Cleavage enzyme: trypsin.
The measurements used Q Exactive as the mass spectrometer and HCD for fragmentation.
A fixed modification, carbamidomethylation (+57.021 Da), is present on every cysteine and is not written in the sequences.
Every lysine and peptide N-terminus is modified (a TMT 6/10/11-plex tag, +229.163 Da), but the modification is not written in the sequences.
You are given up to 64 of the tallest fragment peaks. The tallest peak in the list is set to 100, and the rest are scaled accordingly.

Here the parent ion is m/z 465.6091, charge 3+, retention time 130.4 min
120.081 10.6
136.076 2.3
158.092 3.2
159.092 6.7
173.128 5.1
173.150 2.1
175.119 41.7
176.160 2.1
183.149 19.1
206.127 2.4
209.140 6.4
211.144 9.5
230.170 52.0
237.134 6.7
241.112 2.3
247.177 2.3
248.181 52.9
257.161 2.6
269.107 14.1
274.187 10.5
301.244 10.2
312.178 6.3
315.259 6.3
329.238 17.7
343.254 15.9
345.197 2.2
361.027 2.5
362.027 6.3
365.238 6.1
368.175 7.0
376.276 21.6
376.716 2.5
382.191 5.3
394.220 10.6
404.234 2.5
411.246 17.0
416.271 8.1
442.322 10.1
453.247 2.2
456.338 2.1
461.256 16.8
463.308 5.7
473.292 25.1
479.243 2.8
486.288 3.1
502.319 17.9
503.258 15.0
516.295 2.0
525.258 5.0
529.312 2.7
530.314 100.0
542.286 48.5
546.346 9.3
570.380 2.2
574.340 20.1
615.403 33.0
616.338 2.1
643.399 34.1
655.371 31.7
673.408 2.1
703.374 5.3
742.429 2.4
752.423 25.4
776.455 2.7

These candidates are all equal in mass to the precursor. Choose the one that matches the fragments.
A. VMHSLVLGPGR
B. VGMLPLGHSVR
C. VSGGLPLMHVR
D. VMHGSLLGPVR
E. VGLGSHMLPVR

C
Totals of matched b and y ions: 2 for A, 3 for B, 13 for C, 3 for D and 6 for E.

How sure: 99%
Peak annotations: b4 (530.31), cleaved tag (230.17), y4 (542.29), y1 (175.12), b5 (643.40), a5 (615.40), y5 (655.37), y6 (752.42), b3 (473.29), internal-LP-28 (183.15), a4 (502.32), b1 (329.24), y3 (411.25), internal-MH (269.11), y3-17 (394.22), y2 (274.19), a1 (301.24), internal-LP (211.14), b2 (416.27), internal-MHV (368.18), internal-HV (237.13), internal-HV-28 (209.14), internal-LMH (382.19), y4-17 (525.26), y1-17 (158.09), internal-PLMH (479.24), y2-17 (257.16), y6^2+ (376.72), y3^2+ (206.13), internal-MH-28 (241.11)